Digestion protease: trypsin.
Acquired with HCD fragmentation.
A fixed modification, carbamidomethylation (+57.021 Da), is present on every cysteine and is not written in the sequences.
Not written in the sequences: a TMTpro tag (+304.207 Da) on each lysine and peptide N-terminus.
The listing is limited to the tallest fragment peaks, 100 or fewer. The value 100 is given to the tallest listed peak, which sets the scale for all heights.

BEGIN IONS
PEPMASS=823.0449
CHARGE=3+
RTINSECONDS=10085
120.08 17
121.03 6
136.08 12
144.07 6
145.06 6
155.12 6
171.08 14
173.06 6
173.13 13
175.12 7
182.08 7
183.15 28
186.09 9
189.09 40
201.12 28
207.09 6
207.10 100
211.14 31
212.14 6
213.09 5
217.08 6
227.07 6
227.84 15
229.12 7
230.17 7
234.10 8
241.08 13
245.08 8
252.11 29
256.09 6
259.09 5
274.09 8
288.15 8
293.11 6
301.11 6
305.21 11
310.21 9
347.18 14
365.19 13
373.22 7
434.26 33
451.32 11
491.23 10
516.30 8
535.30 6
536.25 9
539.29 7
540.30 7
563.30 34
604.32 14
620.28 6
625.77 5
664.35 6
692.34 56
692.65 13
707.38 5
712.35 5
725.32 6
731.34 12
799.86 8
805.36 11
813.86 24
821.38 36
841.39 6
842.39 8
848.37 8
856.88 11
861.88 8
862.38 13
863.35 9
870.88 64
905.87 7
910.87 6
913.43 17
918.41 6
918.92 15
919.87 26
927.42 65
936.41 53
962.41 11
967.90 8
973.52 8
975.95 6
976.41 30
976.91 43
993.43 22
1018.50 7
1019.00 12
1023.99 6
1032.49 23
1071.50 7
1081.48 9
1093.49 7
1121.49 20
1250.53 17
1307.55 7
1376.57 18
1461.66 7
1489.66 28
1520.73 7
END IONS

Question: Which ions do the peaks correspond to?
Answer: 145.06 = internal-DG-CO | 173.06 = internal-DG | 173.13 = internal-VT-CO | 183.15 = internal-LP-CO | 186.09 = internal-GQ | 189.09 = y2-H2O | 201.12 = internal-VT | 207.10 = y2 | 211.14 = internal-LP | 217.08 = internal-ED-CO | 227.07 = internal-ED-H2O | 241.08 = internal-EE-H2O | 245.08 = internal-ED | 252.11 = internal-HN | 259.09 = internal-EE | 288.15 = y3-H2O | 301.11 = internal-DGQ | 305.21 = cleaved tag | 310.21 = internal-PLV | 365.19 = internal-IHN | 434.26 = b1 | 516.30 = y5 | 535.30 = a2 | 563.30 = b2 | 664.35 = a3 | 692.34 = b3 | 813.86 = b12-H3PO4++ | 821.38 = b4 | 870.88 = b13-H3PO4++ | 910.87 = b13-H2O++ | 919.87 = b13++ | 927.42 = b14-H3PO4++ | 936.41 = b5 | 967.90 = b14-NH3++ | 975.95 = b15-H3PO4++ | 976.41 = b14++ | 976.91 = b14++ isotope | 993.43 = b6 | 1032.49 = b16-H3PO4++ | 1081.48 = b16++ | 1093.49 = a7 | 1121.49 = b7 | 1250.53 = b8 | 1307.55 = b9 | 1376.57 = b10-H3PO4 | 1489.66 = b11-H3PO4

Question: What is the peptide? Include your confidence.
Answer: EEEEDGQEGS[Phospho]IHNLPLVTS (very high)

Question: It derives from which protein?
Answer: WD repeat and HMG-box DNA-binding protein 1 (WDHD1, O75717), residues 398 to 416.

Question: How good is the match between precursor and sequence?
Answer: Calculated m/z: 823.0447; error: +0.2 ppm.